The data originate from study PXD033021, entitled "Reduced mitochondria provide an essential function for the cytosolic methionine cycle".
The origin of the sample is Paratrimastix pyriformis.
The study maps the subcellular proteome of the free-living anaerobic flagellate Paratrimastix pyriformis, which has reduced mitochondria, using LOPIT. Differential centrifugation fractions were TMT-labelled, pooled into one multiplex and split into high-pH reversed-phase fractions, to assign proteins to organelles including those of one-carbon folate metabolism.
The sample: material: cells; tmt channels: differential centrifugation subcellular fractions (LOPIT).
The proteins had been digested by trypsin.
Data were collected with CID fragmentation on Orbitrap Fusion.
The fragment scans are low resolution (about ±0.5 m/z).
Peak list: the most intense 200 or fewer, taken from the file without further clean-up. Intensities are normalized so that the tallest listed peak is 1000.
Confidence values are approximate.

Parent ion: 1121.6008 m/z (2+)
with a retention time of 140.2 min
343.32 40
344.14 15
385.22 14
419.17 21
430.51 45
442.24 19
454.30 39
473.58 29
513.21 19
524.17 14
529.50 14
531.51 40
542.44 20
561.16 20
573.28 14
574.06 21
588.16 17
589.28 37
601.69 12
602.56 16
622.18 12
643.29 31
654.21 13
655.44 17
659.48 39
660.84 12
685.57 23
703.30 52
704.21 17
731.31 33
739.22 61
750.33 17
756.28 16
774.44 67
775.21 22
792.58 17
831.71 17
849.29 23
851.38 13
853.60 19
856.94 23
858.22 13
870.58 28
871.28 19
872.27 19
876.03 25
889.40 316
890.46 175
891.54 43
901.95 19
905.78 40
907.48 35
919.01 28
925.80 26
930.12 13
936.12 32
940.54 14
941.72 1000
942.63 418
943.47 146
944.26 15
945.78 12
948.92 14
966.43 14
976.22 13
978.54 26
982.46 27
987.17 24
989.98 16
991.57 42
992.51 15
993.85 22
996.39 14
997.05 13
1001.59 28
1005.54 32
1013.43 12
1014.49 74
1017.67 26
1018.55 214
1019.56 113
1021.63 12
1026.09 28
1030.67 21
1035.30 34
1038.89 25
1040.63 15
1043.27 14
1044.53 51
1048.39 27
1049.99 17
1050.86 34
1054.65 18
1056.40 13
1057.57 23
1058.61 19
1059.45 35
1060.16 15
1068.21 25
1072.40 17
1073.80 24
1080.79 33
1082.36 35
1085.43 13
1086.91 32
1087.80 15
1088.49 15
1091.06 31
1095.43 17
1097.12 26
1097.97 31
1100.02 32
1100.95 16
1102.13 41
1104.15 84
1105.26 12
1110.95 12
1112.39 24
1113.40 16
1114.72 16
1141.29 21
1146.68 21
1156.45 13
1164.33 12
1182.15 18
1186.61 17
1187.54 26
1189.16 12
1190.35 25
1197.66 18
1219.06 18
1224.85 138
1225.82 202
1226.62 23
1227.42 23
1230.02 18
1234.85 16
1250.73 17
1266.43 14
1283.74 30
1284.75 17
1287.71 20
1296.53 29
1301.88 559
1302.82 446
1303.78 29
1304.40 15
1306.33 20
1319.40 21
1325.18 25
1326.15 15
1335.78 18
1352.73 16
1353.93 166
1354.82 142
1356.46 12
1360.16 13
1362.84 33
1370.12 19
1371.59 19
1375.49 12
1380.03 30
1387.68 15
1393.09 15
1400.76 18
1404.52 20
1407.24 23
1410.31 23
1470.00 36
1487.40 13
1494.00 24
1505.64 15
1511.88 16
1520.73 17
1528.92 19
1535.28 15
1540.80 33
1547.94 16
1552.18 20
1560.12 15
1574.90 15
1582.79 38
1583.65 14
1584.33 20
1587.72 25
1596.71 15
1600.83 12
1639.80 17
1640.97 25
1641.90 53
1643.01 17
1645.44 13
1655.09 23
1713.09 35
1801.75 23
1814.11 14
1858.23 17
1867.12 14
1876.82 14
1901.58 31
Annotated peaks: 941.72 is y9; 1224.85 is y12; 1353.93 is y13; 1640.97 is y16; 343.32 is b1; 430.51 is b2; 531.51 is b3; 889.40 is b7; 1018.55 is b8; 1301.88 is b11; 685.57 is b5-H2O; 1283.74 is b11-H2O; 1494.00 is b13-H2O; 890.46 is b7 isotope; 942.63 is y9 isotope; 1019.56 is b8 isotope; 1284.75 is b11-H2O isotope; 1302.82 is b11 isotope; 1354.82 is y13 isotope
Ranked matches:
1. [TMT6plex]-LSTATADEPADPLAAFGPLR (prob. 0.99)
PTMs: a TMT 6/10/11-plex tag on the N-terminus; Precursor error: +1.2 ppm; Matched intensity: 47%; Backbone bonds with an ion: 7 of 19; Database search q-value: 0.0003; From protein: Vacuolar protein sorting-associated protein 13 (PAPYR_3397, A0ABQ8UMH0); Position in protein: 1692-1711; Protein's organism: Paratrimastix pyriformis